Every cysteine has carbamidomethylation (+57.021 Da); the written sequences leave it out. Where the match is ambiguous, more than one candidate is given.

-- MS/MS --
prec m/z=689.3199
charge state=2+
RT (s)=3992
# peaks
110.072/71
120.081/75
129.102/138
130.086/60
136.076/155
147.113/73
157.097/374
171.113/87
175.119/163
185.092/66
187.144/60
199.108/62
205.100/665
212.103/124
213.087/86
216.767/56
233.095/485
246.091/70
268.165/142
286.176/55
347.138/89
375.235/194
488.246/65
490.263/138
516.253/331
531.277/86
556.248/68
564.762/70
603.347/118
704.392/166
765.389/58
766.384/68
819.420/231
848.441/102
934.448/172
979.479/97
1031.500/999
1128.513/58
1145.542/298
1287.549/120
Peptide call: TMNPDDTLDSLR (99%)
Molecular formula: C55H92N16O23S | Bond coverage: 9 of 11 | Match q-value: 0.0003 | Protein match: Crossover junction endonuclease MUS81 (A0A0F7SL44) | Species: Phaffia rhodozyma | Precursor neutral mass: 1376.625 Da | Order not fixed by the main ion series: T1-M2, S10-L11
Annotated peaks:
175.119  y1
185.092  PD-CO internal
205.100  a2
212.103  NP internal
213.087  PD internal
233.095  b2
246.091  MN internal
347.138  b3
375.235  y3
490.263  y4
516.253  y9 2+
564.762  y10-NH3 2+
603.347  y5
704.392  y6
819.420  y7
934.448  y8
1031.500  y9
1128.513  y10-NH3
1145.542  y10

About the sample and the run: Sample species: Phaffia rhodozyma. Experimental condition: strain: CBS 6938; material: cells; time: 12 h culture; extract: K-ε-GG ubiquitin remnant peptide enrichment. Enzymatic digestion was performed using trypsin. Instrument: Q Exactive HF-X, HCD.